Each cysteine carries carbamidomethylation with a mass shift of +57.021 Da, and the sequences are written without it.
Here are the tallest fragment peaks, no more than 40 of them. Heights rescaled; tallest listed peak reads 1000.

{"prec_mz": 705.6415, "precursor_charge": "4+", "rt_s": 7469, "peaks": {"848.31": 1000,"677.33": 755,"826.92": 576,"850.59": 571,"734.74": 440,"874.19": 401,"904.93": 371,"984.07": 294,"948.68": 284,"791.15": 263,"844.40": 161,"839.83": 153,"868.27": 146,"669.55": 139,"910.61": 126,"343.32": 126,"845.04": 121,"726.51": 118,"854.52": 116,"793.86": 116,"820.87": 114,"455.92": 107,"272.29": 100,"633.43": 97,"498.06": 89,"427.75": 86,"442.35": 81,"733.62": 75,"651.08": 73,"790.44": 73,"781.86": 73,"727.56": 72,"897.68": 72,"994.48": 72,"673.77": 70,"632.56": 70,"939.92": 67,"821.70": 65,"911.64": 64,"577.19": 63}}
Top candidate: (+42.01)-SAAAVKGVQASLDNLSLEIPFIQHRL
P(correct): 99%
Modified residues: acetylation on the N-terminus | Chemical formula: C126H207N35O38 | Theoretical neutral mass: 2818.5341 Da | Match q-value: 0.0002 | Taxon: Schizosaccharomyces pombe
Matched peaks: y7 at 910.61; y7++ at 455.92; y9++ at 577.19; y10++ at 633.43; y12++ at 733.62; y13++ at 790.44; y14++ at 848.31; y15++ at 904.93; y16+++ at 632.56; y21+++ at 793.86; y22+++ at 826.92; y23+++ at 850.59; y24+++ at 874.19; b3 at 272.29; b4 at 343.32; b5 at 442.35; b8 at 726.51; b9 at 854.52; b9++ at 427.75; b15++ at 734.74; b24+++ at 845.04; b8 isotope at 727.56; y7 isotope at 911.64

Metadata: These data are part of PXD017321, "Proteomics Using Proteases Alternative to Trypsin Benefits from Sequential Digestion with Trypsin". Source organism: Schizosaccharomyces pombe OY26. Sample details: strain: oy26; material: whole cell lysate; extract: in-gel digest with AspN. Proteins were digested with Asp-N. Acquisition details: instrument LTQ Orbitrap Elite, fragmentation CID. Fragment m/z values are accurate only to about 0.5.